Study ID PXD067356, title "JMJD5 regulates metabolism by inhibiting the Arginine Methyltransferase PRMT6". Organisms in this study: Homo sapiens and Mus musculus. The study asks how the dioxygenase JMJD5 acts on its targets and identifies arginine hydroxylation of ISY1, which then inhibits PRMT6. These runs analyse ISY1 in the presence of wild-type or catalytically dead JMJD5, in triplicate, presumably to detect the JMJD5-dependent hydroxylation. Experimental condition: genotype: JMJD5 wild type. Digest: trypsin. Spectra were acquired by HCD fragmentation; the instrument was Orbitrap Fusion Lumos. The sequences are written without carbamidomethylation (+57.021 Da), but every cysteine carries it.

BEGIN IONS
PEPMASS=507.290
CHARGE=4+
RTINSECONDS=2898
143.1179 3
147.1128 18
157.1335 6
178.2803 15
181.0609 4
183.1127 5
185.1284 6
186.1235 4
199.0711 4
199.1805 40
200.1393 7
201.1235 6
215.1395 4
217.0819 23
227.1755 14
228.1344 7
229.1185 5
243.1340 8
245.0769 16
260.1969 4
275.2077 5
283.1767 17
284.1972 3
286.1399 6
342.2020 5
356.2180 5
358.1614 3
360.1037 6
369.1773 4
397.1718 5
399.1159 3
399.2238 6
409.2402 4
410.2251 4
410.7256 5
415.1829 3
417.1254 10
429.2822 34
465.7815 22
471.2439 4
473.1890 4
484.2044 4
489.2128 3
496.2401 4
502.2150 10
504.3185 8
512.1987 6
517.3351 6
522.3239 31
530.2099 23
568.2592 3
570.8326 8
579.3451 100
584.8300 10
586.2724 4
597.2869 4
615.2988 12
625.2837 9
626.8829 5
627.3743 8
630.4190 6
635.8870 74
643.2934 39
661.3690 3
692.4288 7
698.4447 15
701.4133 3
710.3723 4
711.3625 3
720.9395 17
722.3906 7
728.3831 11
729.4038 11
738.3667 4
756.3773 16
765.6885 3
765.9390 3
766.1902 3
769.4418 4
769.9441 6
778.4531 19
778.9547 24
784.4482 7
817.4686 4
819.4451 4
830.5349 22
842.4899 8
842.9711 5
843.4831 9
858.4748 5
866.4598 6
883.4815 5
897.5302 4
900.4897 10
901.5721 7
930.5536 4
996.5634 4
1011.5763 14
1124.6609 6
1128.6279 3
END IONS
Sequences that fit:
1) IIDEDGLLNLIRTMPGKK (confidence 0.99)
Mods: none
Calculated monoisotopic mass: 2025.1292 Da
Cleavages seen: 14 of 17
Taxon: Homo sapiens
Annotated peaks:
147.1128,y1 +K
275.2077,y2 +K
429.2822,y4 +PG
661.3690,y6 +TM
817.4686,y7 +R
409.2402,y7++
930.5536,y8 +I
465.7815,y8++
522.3239,y9++ +L
579.3451,y10++ +N
635.8870,y11++ +L
692.4288,y12++ +L
720.9395,y13++ +G
778.4531,y14++ +D
842.9711,y15++ +E
900.4897,y16++ +D
227.1755,b2 +II
342.2020,b3 +D
471.2439,b4 +E
586.2724,b5 +D
643.2934,b6 +G
756.3773,b7 +L
570.8326,y10-NH3++
626.8829,y11-H2O++
627.3743,y11-NH3++
769.4418,y14-H2O++
769.9441,y14-NH3++
568.2592,b5-H2O
625.2837,b6-H2O
738.3667,b7-H2O
199.1805,a2
615.2988,a6
728.3831,a7
186.1235,internal GK
200.1393,internal LN-CO
201.1235,internal ID-CO
217.0819,internal DE-CO
228.1344,internal LN
229.1185,internal ID
245.0769,internal DE
283.1767,internal PGK
284.1972,internal GLL
286.1399,internal DGL
358.1614,internal IDE
360.1037,internal DED
399.2238,internal DGLL
415.1829,internal EDGL
417.1254,internal DEDG
473.1890,internal IDED
778.9547,y14++ M+1